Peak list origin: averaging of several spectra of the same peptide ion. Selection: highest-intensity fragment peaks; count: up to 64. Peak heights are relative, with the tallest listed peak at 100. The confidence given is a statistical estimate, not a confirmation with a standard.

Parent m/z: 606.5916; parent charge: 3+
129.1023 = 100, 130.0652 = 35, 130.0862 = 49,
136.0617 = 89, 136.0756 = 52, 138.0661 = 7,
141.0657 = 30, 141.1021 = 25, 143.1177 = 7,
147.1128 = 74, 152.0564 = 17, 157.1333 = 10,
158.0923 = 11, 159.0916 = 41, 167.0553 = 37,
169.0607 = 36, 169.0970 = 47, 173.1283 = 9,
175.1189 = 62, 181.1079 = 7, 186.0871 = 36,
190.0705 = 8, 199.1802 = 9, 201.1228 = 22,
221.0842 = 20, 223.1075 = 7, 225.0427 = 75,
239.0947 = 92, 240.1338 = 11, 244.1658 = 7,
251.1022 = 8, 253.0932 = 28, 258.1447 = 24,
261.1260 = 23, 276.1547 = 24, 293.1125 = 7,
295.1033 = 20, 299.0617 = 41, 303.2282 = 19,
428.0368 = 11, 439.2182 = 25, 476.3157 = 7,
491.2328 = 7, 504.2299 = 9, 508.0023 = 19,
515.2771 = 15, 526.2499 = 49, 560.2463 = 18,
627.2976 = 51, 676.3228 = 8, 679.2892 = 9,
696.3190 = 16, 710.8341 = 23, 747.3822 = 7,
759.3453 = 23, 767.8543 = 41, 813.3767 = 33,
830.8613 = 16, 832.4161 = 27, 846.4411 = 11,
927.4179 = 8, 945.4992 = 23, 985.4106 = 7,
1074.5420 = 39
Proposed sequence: ANNS(+79.97)GRNPNWTSYEK 0.99
Monoisotopic mass: 1816.7530 Da
Intensity explained: 41%
Taxon: Escherichia coli
Explained peaks: 147.1128 -> y1+, 276.1547 -> y2+, 439.2182 -> y3+, 526.2499 -> y4+, 627.2976 -> y5+, 813.3767 -> y6+, 927.4179 -> y7+, 676.3228 -> y11++, 186.0871 -> b2+, 129.1023 -> y1-H2O+, 130.0862 -> y1-NH3+, 258.1447 -> y2-H2O+, 504.2299 -> y8-NH3++, 710.8341 -> y12-H3PO4++, 767.8543 -> y13-H3PO4++, 169.0607 -> b2-NH3+, 696.3190 -> b7-H3PO4+, 158.0923 -> a2+, 136.0756 -> imm(Y), 159.0916 -> imm(W)

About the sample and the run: The origin of the sample is Escherichia coli. Fragmentation type: HCD.